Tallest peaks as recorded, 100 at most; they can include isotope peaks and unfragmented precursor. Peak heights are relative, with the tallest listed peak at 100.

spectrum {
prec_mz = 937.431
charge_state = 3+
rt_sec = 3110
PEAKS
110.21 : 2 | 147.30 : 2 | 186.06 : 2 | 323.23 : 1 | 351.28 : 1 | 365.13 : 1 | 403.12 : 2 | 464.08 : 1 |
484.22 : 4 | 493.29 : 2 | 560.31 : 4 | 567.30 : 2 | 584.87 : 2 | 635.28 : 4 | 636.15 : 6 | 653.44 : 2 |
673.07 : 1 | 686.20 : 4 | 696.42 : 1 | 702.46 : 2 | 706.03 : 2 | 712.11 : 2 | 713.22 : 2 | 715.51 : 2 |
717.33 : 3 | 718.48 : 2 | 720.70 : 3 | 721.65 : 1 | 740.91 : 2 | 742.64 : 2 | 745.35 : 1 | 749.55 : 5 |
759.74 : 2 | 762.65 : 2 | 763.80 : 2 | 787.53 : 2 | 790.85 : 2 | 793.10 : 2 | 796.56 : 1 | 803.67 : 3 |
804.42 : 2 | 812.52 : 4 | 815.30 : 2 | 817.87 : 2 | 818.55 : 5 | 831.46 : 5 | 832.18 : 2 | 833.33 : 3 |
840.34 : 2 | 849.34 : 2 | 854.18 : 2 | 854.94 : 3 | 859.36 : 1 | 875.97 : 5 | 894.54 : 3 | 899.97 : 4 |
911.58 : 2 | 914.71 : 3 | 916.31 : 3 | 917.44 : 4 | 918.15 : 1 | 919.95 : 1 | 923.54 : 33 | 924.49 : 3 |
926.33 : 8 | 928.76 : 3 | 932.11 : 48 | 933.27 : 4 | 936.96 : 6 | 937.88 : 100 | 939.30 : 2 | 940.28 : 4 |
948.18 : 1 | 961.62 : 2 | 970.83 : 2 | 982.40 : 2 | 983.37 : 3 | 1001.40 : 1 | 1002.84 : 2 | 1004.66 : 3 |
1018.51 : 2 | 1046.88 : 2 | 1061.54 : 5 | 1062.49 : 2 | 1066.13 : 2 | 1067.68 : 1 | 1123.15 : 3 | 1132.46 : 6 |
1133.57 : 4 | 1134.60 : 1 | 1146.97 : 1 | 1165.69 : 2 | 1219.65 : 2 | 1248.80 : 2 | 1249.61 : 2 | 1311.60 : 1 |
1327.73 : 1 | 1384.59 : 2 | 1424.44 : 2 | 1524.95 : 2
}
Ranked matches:
1) [+43.0058]-AAEHDELRQAFETHAEESANQVER	65%
Peak annotations:
* 186.06 = b2
* 403.12 = y3
* 560.31 = b14^3
* 686.20 = y12^2
* 859.36 = y15^2
* 923.54 = y16^2
* 940.28 = b16^2
* 1001.40 = y17^2
* 1061.54 = y9
* 1062.49 = y9 13C
* 1132.46 = y10
* 1133.57 = y10 13C
* 1311.60 = b11

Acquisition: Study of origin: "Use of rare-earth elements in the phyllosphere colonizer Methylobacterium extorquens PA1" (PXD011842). Source species: Methylorubrum extorquens PA1. Proteins were cut into peptides with trypsin. Fragmentation: HCD; instrument: Orbitrap Fusion. MS2 resolution: low (0.5 m/z tolerance).